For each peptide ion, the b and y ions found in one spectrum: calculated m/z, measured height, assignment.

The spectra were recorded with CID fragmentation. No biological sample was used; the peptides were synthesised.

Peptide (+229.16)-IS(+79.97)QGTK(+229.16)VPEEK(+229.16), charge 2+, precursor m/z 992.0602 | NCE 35
343.2543  4 = b1
376.2757  24 = y1
415.7447  3 = y5++
505.3183  16 = y2
510.2526  3 = b2
577.3228  4 = b6++
594.3737  3 = y6++
634.3609  2 = y3
644.8975  2 = y7++
673.4082  4 = y8++
675.3834  1 = b8++
695.3327  2 = b4
731.4137  100 = y4
737.4375  8 = y9++
796.3804  4 = b5
804.4260  49 = b10++
820.9366  7 = y10++
830.4821  21 = y5
1153.6383  8 = b6
1187.7400  12 = y6
1252.7067  43 = b7
1288.7877  4 = y7
1345.8091  10 = y8
1473.8677  9 = y9
1478.8020  5 = b9
1607.8446  7 = b10

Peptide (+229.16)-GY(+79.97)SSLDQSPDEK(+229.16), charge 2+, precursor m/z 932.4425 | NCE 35
287.1917  1 = b1
376.2757  24 = y1
505.3183  100 = y2
530.2213  10 = b2
617.2534  7 = b3
620.3453  7 = y3
624.3195  2 = y9++
667.8355  2 = y10++
704.2854  7 = b4
717.3980  73 = y4
789.3503  11 = y11++
804.4301  33 = y5
817.3694  13 = b5
1047.5156  18 = y7
1060.4550  32 = b7
1147.4871  10 = b8
1160.5996  9 = y8
1244.5398  4 = b9
1247.6317  7 = y9
1334.6637  7 = y10
1359.5667  69 = b10
1488.6093  14 = b11

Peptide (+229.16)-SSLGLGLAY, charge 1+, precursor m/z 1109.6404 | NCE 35
317.2022  1 = b1
404.2343  7 = b2
517.3184  17 = b3
574.3398  33 = b4
687.4238  38 = b5
744.4453  69 = b6
857.5294  94 = b7
928.5665  100 = b8

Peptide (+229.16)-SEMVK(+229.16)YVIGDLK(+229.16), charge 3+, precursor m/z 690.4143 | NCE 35
317.2022  3 = b1
331.2077  1 = y4++
376.2757  16 = y1
446.2448  12 = b2
489.3598  100 = y2
517.3094  34 = b5++
518.8157  10 = y7++
577.2853  11 = b3
598.8411  76 = b6++
604.3867  12 = y3
661.4082  73 = y4
676.3537  9 = b4
704.9174  42 = b8++
733.4281  12 = b9++
774.4922  64 = y5
790.9415  94 = b10++
847.4836  10 = b11++
873.5607  18 = y6
877.0203  7 = y11++
1033.6116  2 = b5
1036.6240  12 = y7
1196.6749  1 = b6
1295.7434  2 = b7
1408.8274  2 = b8
1580.8759  2 = b10

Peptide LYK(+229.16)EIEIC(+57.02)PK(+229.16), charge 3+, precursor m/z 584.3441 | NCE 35
237.1679  1 = y2++
317.1832  9 = y3++
373.7253  6 = y4++
376.2757  29 = y1
382.2312  6 = b4++
438.7733  8 = b5++
473.3285  100 = y2
494.7886  6 = y6++
503.2946  21 = b6++
559.3099  5 = y7++
559.8365  27 = b7++
633.3591  33 = y3
634.4125  12 = b3
639.8519  58 = b8++
688.3783  8 = b9++
737.9388  4 = y8++
746.4432  11 = y4
763.4551  6 = b4
875.4858  13 = y5
876.5392  15 = b5
1005.5818  8 = b6
1118.6659  4 = b7

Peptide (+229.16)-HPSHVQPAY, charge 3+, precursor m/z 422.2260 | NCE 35
182.0812  21 = y1
344.6901  2 = b4++
350.1711  15 = y3
367.2291  2 = b1
394.2242  5 = b5++
401.1981  8 = y7++
449.7245  2 = y8++
458.2535  43 = b6++
506.7799  2 = b7++
542.2985  100 = b8++
551.3139  3 = b3

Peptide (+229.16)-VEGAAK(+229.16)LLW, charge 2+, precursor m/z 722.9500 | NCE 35
329.2386  7 = b1
430.2838  2 = y5++
458.2812  13 = b2
494.3131  4 = y7++
507.8210  34 = b6++
515.3027  3 = b3
564.3631  68 = b7++
586.3398  5 = b4
620.9051  100 = b8++
657.3769  4 = b5
788.5232  4 = y4
859.5603  5 = y5
930.5974  3 = y6
987.6189  17 = y7
1014.6348  1 = b6
1116.6615  14 = y8

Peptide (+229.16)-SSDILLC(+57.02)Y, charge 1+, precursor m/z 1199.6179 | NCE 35
404.2343  3 = b2
519.2612  88 = b3
632.3453  57 = b4
745.4293  98 = b5
858.5134  100 = b6
1018.5441  54 = b7

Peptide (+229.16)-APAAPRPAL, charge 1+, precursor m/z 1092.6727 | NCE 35
398.2601  6 = b2
456.2929  1 = y4
469.2972  36 = b3
540.3343  100 = b4
553.3456  26 = y5
624.3828  19 = y6
637.3871  3 = b5
695.4199  2 = y7
792.4727  44 = y8
793.4882  89 = b6
890.5410  3 = b7
961.5781  25 = b8

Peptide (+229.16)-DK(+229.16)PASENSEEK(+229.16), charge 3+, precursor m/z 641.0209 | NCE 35
188.6415  3 = y1++
317.6841  2 = y3++
345.1971  59 = b1
351.7312  19 = b2++
361.2001  5 = y4++
376.2757  37 = y1
400.2575  10 = b3++
418.2216  2 = y5++
435.7761  18 = b4++
479.2921  23 = b5++
482.7429  7 = y6++
505.3183  41 = y2
526.2589  8 = y7++
543.8134  71 = b6++
561.7775  16 = y8++
600.8349  27 = b7++
610.3038  28 = y9++
634.3609  23 = y3
644.3509  2 = b8++
702.4550  11 = b2
708.8722  53 = b9++
721.3929  42 = y4
773.3935  41 = b10++
788.9328  100 = y10++
799.5078  1 = b3
835.4359  31 = y5
870.5449  9 = b4
957.5770  1 = b5
964.4785  12 = y6
1051.5105  13 = y7
1086.6195  1 = b6
1122.5476  10 = y8
1200.6625  2 = b7
1219.6003  22 = y9

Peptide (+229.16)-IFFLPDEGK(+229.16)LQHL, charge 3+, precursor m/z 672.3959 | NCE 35
269.1608  13 = y2
343.2543  9 = b1
397.2194  3 = y3
434.2843  1 = y5++
462.7950  8 = y6++
490.3227  8 = b2
510.3035  3 = y4
527.3163  22 = y7++
584.8298  3 = y8++
633.3562  14 = y9++
637.3911  21 = b3
689.8983  3 = y10++
750.4752  40 = b4
753.4421  35 = b9++
763.4324  1 = y11++
809.9841  43 = b10++
836.9666  8 = y12++
867.5613  1 = y5
874.0134  100 = b11++
924.5828  3 = y6
942.5428  2 = b12++
962.5549  30 = b6
1053.6254  1 = y7
1091.5974  6 = b7
1168.6523  1 = y8
1265.7051  3 = y9